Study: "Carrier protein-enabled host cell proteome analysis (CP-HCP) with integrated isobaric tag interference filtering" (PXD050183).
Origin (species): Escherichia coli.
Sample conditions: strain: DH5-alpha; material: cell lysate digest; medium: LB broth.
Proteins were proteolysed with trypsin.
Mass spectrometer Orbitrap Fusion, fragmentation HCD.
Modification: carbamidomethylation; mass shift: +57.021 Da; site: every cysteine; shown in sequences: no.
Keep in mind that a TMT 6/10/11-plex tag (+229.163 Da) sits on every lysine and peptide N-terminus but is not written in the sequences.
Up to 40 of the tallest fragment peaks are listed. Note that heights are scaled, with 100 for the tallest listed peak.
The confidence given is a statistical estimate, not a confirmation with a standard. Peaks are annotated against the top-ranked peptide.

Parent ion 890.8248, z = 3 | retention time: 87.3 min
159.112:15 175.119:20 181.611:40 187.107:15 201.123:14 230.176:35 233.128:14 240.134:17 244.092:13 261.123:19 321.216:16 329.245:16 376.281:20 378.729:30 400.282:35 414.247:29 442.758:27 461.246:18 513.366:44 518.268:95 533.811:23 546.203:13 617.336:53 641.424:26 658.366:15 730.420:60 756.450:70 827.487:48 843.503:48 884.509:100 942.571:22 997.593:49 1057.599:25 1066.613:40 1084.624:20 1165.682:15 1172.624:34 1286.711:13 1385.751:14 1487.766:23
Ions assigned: 175.119 -> y1 +R; 461.246 -> y4 +GQT; 518.268 -> y5 +G; 617.336 -> y6 +V; 730.420 -> y7 +L; 843.503 -> y8 +I; 942.571 -> y9 +V; 1057.599 -> y10 +D; 1172.624 -> y11 +D; 1487.766 -> y14 +SDI; 329.245 -> b1 +V; 400.282 -> b2 +A; 513.366 -> b3 +L; 641.424 -> b4 +Q; 756.450 -> b5 +D; 827.487 -> b6 +A; 884.509 -> b7 +G; 997.593 -> b8 +L; 1084.624 -> b9 +S; 1385.751 -> b12 +VSD; 1066.613 -> b9-H2O; 1165.682 -> b10-H2O; 159.112 -> int. SV-CO; 187.107 -> int. SV; 201.123 -> int. LS; 244.092 -> int. QD
Putative peptide: VALQDAGLSVSDIDDVILVGGQTR 99%
Formula: C112[13C]4H197N30[15N]O40; Mass error: +3.3 ppm; Explained intensity: 75%; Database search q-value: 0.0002; Protein: Chaperone protein DnaK (dnaK, P0A6Z0); Location: 322-345; Measured neutral mass: 2669.453 Da; Residues the ladder does not order: S11-D12, G21-T23